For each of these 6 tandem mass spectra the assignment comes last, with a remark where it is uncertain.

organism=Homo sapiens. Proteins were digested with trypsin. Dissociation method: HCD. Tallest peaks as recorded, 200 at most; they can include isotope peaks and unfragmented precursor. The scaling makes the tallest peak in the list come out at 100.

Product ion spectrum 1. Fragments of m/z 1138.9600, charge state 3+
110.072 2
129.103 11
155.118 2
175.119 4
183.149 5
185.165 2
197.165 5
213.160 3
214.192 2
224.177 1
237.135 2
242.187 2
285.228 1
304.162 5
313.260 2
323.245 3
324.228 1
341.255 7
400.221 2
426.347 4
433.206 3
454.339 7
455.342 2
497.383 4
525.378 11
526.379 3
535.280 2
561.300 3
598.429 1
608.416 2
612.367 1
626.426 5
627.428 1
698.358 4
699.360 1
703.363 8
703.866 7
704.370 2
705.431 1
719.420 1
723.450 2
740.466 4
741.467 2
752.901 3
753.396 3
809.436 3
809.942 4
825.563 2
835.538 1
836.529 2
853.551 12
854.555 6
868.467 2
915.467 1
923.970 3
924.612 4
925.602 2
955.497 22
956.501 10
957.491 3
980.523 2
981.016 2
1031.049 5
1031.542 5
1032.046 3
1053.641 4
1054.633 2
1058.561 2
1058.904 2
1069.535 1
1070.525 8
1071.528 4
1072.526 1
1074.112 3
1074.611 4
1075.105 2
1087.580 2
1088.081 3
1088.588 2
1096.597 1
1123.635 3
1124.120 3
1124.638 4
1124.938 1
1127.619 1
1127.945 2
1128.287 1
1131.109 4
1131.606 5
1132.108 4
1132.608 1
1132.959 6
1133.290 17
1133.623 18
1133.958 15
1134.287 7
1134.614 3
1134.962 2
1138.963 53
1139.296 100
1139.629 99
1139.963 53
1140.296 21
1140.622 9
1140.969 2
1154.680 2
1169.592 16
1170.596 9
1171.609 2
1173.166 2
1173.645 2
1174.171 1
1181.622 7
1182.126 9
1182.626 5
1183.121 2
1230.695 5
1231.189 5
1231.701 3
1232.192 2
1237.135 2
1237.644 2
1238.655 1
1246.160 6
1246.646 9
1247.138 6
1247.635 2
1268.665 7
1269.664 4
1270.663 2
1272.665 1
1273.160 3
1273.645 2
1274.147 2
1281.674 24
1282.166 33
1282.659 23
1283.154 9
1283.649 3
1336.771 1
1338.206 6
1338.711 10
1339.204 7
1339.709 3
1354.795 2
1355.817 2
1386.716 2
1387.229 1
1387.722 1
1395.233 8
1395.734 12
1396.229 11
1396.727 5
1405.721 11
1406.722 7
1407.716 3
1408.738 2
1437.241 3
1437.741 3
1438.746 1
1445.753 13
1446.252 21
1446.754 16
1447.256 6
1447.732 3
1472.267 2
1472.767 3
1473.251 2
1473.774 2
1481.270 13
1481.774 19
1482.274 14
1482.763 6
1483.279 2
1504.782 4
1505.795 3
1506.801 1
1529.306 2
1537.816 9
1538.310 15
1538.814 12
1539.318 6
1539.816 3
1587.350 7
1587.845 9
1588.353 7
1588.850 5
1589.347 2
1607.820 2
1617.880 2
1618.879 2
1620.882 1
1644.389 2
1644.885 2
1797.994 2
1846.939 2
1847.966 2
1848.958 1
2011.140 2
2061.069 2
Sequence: KIVLATNIAETSITINDIVHVVDSGLHKEER - 99%
Ions assigned:
m/z 110.072: H immonium
m/z 175.119: y(1)
m/z 185.165: internal IV-CO
m/z 213.160: internal IV
m/z 214.192: a(2)
m/z 224.177: b(2)-H2O
m/z 237.135: internal VH
m/z 242.187: b(2)
m/z 304.162: y(2)
m/z 313.260: a(3)
m/z 323.245: b(3)-H2O
m/z 324.228: b(3)-NH3
m/z 341.255: b(3)
m/z 400.221: internal LATN
m/z 426.347: a(4)
m/z 433.206: y(3)
m/z 454.339: b(4)
m/z 455.342: b(4) 13C
m/z 497.383: a(5)
m/z 525.378: b(5)
m/z 526.379: b(5) 13C
m/z 561.300: y(4)
m/z 598.429: a(6)
m/z 608.416: b(6)-H2O
m/z 626.426: b(6)
m/z 627.428: b(6) 13C
m/z 698.358: y(5)
m/z 699.360: y(5) 13C
m/z 703.363: y(12)²⁺
m/z 703.866: y(12)²⁺ 13C
m/z 704.370: y(12)²⁺ 13C2
m/z 719.420: b(14)-H2O²⁺
m/z 723.450: b(7)-NH3
m/z 740.466: b(7)
m/z 741.467: b(7) 13C
m/z 752.901: y(13)²⁺
m/z 753.396: y(13)²⁺ 13C
m/z 809.436: y(14)²⁺
m/z 809.942: y(14)²⁺ 13C
m/z 825.563: a(8)
m/z 835.538: b(8)-H2O
m/z 836.529: b(8)-NH3
m/z 853.551: b(8)
m/z 854.555: b(8) 13C
m/z 868.467: y(7)
m/z 915.467: y(16)-NH3²⁺
m/z 923.970: y(16)²⁺
m/z 955.497: y(8)
m/z 956.501: y(8) 13C
m/z 980.523: y(17)²⁺
m/z 981.016: y(17)²⁺ 13C
m/z 1031.049: y(18)²⁺
m/z 1031.542: y(18)²⁺ 13C
m/z 1032.046: y(18)²⁺ 13C2
m/z 1053.641: b(10)
m/z 1058.561: y(29)³⁺
m/z 1058.904: y(29)³⁺ 13C
m/z 1070.525: y(9)
m/z 1071.528: y(9) 13C
m/z 1072.526: y(9) 13C2
m/z 1074.112: b(20)²⁺
m/z 1074.611: b(20)²⁺ 13C
m/z 1075.105: b(20)²⁺ 13C2
m/z 1087.580: y(19)²⁺
m/z 1088.081: y(19)²⁺ 13C
m/z 1088.588: y(19)²⁺ 13C2
m/z 1123.635: b(21)²⁺
m/z 1131.109: y(20)²⁺
m/z 1131.606: y(20)²⁺ 13C
m/z 1132.108: y(20)²⁺ 13C2
m/z 1132.608: y(20)²⁺ 13C3
m/z 1132.959: parent-H2O³⁺
m/z 1133.290: parent-NH3³⁺
m/z 1133.623: parent-NH3³⁺ 13C
m/z 1133.958: parent-NH3³⁺ 13C2
m/z 1134.287: parent-NH3³⁺ 13C3
m/z 1138.963: parent³⁺
m/z 1139.296: parent³⁺ 13C
m/z 1139.629: parent³⁺ 13C2
m/z 1139.963: parent³⁺ 13C3
m/z 1154.680: b(11)
m/z 1169.592: y(10)
m/z 1170.596: y(10) 13C
m/z 1171.609: y(10) 13C2
m/z 1173.166: b(22)²⁺
m/z 1181.622: y(21)²⁺
m/z 1182.126: y(21)²⁺ 13C
m/z 1182.626: y(21)²⁺ 13C2
m/z 1183.121: y(21)²⁺ 13C3
m/z 1230.695: b(23)²⁺
m/z 1231.189: b(23)²⁺ 13C
m/z 1231.701: b(23)²⁺ 13C2
m/z 1232.192: b(23)²⁺ 13C3
m/z 1237.135: y(22)-H2O²⁺
m/z 1237.644: y(22)-H2O²⁺ 13C
m/z 1246.160: y(22)²⁺
m/z 1268.665: y(11)
m/z 1269.664: y(11) 13C
m/z 1270.663: y(11) 13C2
m/z 1272.665: y(23)-H2O²⁺
m/z 1273.160: y(23)-NH3²⁺
m/z 1281.674: y(23)²⁺
m/z 1282.166: y(23)²⁺ 13C
m/z 1282.659: y(23)²⁺ 13C2
m/z 1283.154: y(23)²⁺ 13C3
m/z 1336.771: b(13)-H2O
m/z 1338.206: y(24)²⁺
m/z 1338.711: y(24)²⁺ 13C
m/z 1339.204: y(24)²⁺ 13C2
m/z 1339.709: y(24)²⁺ 13C3
m/z 1354.795: b(13)
m/z 1386.716: y(25)-NH3²⁺
m/z 1387.229: y(25)-NH3²⁺ 13C
m/z 1387.722: y(25)-NH3²⁺ 13C2
m/z 1395.233: y(25)²⁺
m/z 1395.734: y(25)²⁺ 13C
m/z 1396.229: y(25)²⁺ 13C2
m/z 1396.727: y(25)²⁺ 13C3
m/z 1405.721: y(12)
m/z 1406.722: y(12) 13C
m/z 1407.716: y(12) 13C2
m/z 1437.241: y(26)-NH3²⁺
m/z 1437.741: y(26)-NH3²⁺ 13C
m/z 1445.753: y(26)²⁺
m/z 1446.252: y(26)²⁺ 13C
m/z 1446.754: y(26)²⁺ 13C2
m/z 1447.256: y(26)²⁺ 13C3
m/z 1472.267: y(27)-H2O²⁺
m/z 1472.767: y(27)-H2O²⁺ 13C
m/z 1481.270: y(27)²⁺
m/z 1481.774: y(27)²⁺ 13C
m/z 1482.274: y(27)²⁺ 13C2
m/z 1504.782: y(13)
m/z 1505.795: y(13) 13C
m/z 1506.801: y(13) 13C2
m/z 1529.306: y(28)-NH3²⁺
m/z 1537.816: y(28)²⁺
m/z 1538.310: y(28)²⁺ 13C
m/z 1538.814: y(28)²⁺ 13C2
m/z 1539.318: y(28)²⁺ 13C3
m/z 1587.350: y(29)²⁺
m/z 1587.845: y(29)²⁺ 13C
m/z 1588.353: y(29)²⁺ 13C2
m/z 1588.850: y(29)²⁺ 13C3
m/z 1617.880: y(14)
m/z 1618.879: y(14) 13C
m/z 1620.882: b(30)²⁺
m/z 1797.994: b(17)
m/z 1846.939: y(16)
m/z 2061.069: y(18)

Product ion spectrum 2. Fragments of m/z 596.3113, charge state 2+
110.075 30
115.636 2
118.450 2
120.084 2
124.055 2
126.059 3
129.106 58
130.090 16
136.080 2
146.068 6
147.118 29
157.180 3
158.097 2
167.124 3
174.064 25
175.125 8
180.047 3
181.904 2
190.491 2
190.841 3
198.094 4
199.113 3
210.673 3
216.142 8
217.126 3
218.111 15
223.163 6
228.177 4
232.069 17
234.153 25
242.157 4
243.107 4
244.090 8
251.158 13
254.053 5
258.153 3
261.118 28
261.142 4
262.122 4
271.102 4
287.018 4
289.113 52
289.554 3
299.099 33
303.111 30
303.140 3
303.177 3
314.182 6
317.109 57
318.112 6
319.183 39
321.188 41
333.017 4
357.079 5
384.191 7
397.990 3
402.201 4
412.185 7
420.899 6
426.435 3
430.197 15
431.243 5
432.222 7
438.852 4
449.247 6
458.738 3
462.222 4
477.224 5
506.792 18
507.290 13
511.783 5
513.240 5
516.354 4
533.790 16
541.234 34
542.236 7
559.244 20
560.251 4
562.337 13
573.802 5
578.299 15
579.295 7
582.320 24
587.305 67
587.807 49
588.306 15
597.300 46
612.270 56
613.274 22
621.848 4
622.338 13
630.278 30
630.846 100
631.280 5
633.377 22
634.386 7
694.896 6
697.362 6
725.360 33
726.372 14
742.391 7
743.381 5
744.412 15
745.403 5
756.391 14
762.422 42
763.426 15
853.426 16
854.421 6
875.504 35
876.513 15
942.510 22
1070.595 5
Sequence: (ac)-HHLEALQSSK - 40%; else HHLEALQSSK(ac) - 20%
Ions assigned (top candidate):
m/z 587.305: parent-H2O²⁺
m/z 587.807: parent-H2O²⁺ 13C
m/z 588.306: parent-H2O²⁺ 13C2
m/z 725.360: b(6)-H2O
m/z 743.381: b(6)
m/z 853.426: b(7)-H2O
m/z 854.421: b(7)-H2O 13C

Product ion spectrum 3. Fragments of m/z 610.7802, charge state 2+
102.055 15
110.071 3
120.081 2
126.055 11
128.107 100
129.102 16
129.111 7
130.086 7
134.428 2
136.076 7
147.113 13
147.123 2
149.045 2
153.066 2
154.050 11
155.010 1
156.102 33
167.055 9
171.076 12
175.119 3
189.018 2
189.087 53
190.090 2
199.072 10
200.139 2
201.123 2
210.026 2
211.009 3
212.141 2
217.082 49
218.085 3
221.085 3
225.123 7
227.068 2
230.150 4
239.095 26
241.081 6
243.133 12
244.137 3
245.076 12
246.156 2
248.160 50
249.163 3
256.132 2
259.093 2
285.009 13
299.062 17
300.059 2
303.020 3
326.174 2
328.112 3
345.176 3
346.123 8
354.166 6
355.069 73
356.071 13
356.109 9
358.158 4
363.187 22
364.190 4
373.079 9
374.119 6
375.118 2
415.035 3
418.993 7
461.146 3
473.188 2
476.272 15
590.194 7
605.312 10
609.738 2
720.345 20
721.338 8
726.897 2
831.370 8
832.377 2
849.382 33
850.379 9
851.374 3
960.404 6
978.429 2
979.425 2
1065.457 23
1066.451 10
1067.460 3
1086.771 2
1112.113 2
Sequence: (ac)-ISEEDELDTK - 99%
Ions assigned:
m/z 102.055: E immonium
m/z 128.107: a(1)
m/z 129.102: y(1)-H2O
m/z 129.111: a(1) 13C
m/z 130.086: y(1)-NH3
m/z 147.113: y(1)
m/z 156.102: b(1)
m/z 189.087: internal SE-CO
m/z 190.090: internal SE-CO 13C
m/z 199.072: internal SE-H2O
m/z 217.082: internal SE
m/z 218.085: internal SE 13C
m/z 225.123: b(2)-H2O
m/z 227.068: internal ED-H2O
m/z 230.150: y(2)-H2O
m/z 241.081: internal EE-H2O
m/z 243.133: b(2)
m/z 244.137: b(2) 13C
m/z 245.076: internal ED
m/z 248.160: y(2)
m/z 249.163: y(2) 13C
m/z 259.093: internal EE
m/z 328.112: internal SEE-H2O
m/z 345.176: y(3)-H2O
m/z 346.123: internal SEE
m/z 354.166: b(3)-H2O
m/z 356.109: internal EED-H2O
m/z 358.158: internal DEL
m/z 363.187: y(3)
m/z 364.190: y(3) 13C
m/z 374.119: internal EED
m/z 473.188: internal DELD
m/z 476.272: y(4)
m/z 605.312: y(5)
m/z 720.345: y(6)
m/z 831.370: y(7)-H2O
m/z 832.377: y(7)-H2O 13C
m/z 849.382: y(7)
m/z 850.379: y(7) 13C
m/z 960.404: y(8)-H2O
m/z 978.429: y(8)
m/z 979.425: y(8) 13C
m/z 1065.457: y(9)
m/z 1066.451: y(9) 13C
m/z 1067.460: y(9) 13C2

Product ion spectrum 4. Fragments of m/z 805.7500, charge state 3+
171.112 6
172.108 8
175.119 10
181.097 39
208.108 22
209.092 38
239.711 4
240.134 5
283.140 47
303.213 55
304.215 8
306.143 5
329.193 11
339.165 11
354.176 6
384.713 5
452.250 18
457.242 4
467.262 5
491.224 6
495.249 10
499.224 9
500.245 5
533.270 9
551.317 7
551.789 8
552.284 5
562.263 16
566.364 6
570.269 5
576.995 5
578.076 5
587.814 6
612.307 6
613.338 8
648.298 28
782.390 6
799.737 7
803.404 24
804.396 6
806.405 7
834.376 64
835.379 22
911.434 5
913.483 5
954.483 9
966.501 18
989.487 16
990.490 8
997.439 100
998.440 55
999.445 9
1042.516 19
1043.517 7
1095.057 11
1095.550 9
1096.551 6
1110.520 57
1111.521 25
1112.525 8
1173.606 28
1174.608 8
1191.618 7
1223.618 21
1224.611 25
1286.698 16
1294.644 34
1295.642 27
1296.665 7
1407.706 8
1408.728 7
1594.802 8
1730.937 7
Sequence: Q(deam)PPGKALEWLALIYWDDDKR - 70%; else QPPGKALEWLALIYWDDDKR selected as M+1 - 25%
Ions assigned (top candidate):
m/z 175.119: y(1)
m/z 209.092: b(2)-H2O
m/z 303.213: y(2)
m/z 304.215: y(2) 13C
m/z 306.143: b(3)-H2O
m/z 499.224: y(7)²⁺
m/z 533.270: y(4)
m/z 587.814: b(11)-H2O²⁺
m/z 612.307: y(9)²⁺
m/z 648.298: y(5)
m/z 799.737: parent-H2O³⁺
m/z 834.376: y(6)
m/z 835.379: y(6) 13C
m/z 997.439: y(7)
m/z 998.440: y(7) 13C
m/z 999.445: y(7) 13C2
m/z 1095.057: y(18)²⁺
m/z 1095.550: y(18)²⁺ 13C
m/z 1110.520: y(8)
m/z 1111.521: y(8) 13C
m/z 1112.525: y(8) 13C2
m/z 1223.618: y(9)
m/z 1294.644: y(10)
m/z 1295.642: y(10) 13C
m/z 1407.706: y(11)

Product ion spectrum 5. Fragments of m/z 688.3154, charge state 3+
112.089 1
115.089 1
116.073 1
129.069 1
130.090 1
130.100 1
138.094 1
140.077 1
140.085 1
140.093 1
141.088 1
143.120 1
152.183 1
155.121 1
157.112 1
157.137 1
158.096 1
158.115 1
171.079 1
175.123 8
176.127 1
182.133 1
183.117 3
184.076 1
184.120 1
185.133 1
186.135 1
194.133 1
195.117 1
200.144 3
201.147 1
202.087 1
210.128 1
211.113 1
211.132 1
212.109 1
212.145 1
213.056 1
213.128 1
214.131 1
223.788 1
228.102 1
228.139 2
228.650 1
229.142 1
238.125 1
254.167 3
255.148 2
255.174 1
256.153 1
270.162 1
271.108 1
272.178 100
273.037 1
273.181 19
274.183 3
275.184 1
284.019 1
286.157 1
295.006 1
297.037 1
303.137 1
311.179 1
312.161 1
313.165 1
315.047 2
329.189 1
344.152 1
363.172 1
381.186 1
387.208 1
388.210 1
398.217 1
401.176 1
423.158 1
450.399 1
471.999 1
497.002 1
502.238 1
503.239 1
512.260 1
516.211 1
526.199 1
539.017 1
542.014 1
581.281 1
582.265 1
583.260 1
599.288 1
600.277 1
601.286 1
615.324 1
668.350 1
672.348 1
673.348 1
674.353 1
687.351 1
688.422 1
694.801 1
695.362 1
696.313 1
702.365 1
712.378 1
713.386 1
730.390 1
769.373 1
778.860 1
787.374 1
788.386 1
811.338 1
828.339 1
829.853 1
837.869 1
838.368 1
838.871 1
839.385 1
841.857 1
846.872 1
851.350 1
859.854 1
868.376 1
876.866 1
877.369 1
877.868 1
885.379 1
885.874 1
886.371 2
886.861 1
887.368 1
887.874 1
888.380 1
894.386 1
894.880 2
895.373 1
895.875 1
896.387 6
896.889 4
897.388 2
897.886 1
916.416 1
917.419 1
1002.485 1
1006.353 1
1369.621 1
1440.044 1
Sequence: (carb)-QVTSNSLSGTQEDGLDDPR selected as M+1 - 55%
Ions assigned:
m/z 255.148: y(2)-NH3
m/z 256.153: y(2)-NH3 13C
m/z 896.387: y(17)²⁺
m/z 896.889: y(17)²⁺ 13C
m/z 897.388: y(17)²⁺ 13C2
m/z 897.886: y(17)²⁺ 13C3
m/z 916.416: y(8)
m/z 917.419: y(8) 13C

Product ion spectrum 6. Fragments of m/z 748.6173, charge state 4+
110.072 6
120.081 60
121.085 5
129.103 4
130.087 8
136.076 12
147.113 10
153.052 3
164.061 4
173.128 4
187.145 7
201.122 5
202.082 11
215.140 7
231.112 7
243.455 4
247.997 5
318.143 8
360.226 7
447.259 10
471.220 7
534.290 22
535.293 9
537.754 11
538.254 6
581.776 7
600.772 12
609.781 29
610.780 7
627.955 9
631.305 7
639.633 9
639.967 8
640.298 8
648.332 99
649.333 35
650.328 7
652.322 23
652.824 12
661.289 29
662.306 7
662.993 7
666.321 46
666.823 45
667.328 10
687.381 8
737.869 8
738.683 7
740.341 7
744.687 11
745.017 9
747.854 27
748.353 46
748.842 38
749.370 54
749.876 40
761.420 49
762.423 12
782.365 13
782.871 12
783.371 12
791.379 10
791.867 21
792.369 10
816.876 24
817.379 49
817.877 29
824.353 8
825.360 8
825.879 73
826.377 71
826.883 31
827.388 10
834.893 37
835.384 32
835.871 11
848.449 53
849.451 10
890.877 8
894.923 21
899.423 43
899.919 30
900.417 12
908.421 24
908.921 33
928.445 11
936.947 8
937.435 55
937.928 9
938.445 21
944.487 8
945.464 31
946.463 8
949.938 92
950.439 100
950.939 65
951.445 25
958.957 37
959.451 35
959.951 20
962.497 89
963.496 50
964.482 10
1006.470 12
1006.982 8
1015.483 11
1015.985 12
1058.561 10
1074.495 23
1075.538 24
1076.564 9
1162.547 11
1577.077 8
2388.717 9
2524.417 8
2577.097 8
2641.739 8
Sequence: TSSRNDYIHSGLYSSFTLNSLNSSNVK - 99%
Ions assigned:
m/z 110.072: H immonium
m/z 120.081: F immonium
m/z 121.085: F immonium 13C
m/z 129.103: y(1)-H2O
m/z 130.087: y(1)-NH3
m/z 136.076: Y immonium
m/z 147.113: y(1)
m/z 173.128: internal SL-CO
m/z 187.145: internal TL-CO
m/z 201.122: internal SL
m/z 202.082: internal NS
m/z 215.140: internal TL
m/z 360.226: y(3)
m/z 447.259: y(4)
m/z 534.290: y(5)
m/z 535.293: y(5) 13C
m/z 537.754: b(9)²⁺
m/z 538.254: b(9)²⁺ 13C
m/z 600.772: b(11)-H2O²⁺
m/z 609.781: b(11)²⁺
m/z 631.305: y(6)-NH3
m/z 639.633: b(17)³⁺
m/z 639.967: b(17)³⁺ 13C
m/z 640.298: b(17)³⁺ 13C2
m/z 648.332: y(6)
m/z 649.333: y(6) 13C
m/z 661.289: b(6)
m/z 666.321: b(12)²⁺
m/z 666.823: b(12)²⁺ 13C
m/z 667.328: b(12)²⁺ 13C2
m/z 761.420: y(7)
m/z 762.423: y(7) 13C
m/z 782.365: b(14)-H2O²⁺
m/z 782.871: b(14)-H2O²⁺ 13C
m/z 783.371: b(14)-H2O²⁺ 13C2
m/z 791.379: b(14)²⁺
m/z 824.353: b(7)
m/z 825.360: b(7) 13C
m/z 825.879: b(15)-H2O²⁺
m/z 826.377: b(15)-H2O²⁺ 13C
m/z 826.883: b(15)-H2O²⁺ 13C2
m/z 827.388: b(15)-H2O²⁺ 13C3
m/z 834.893: b(15)²⁺
m/z 848.449: y(8)
m/z 849.451: y(8) 13C
m/z 899.423: b(16)-H2O²⁺
m/z 899.919: b(16)-H2O²⁺ 13C
m/z 900.417: b(16)-H2O²⁺ 13C2
m/z 908.421: b(16)²⁺
m/z 908.921: b(16)²⁺ 13C
m/z 937.435: b(8)
m/z 938.445: b(8) 13C
m/z 944.487: y(9)-H2O
m/z 945.464: y(9)-NH3
m/z 946.463: y(9)-NH3 13C
m/z 949.938: b(17)-H2O²⁺
m/z 950.439: b(17)-H2O²⁺ 13C
m/z 950.939: b(17)-H2O²⁺ 13C2
m/z 951.445: b(17)-H2O²⁺ 13C3
m/z 958.957: b(17)²⁺
m/z 959.451: b(17)²⁺ 13C
m/z 959.951: b(17)²⁺ 13C2
m/z 962.497: y(9)
m/z 963.496: y(9) 13C
m/z 1006.470: b(18)-H2O²⁺
m/z 1015.483: b(18)²⁺
m/z 1015.985: b(18)²⁺ 13C
m/z 1058.561: y(10)-NH3
m/z 1074.495: b(9)
m/z 1075.538: y(20)-H2O²⁺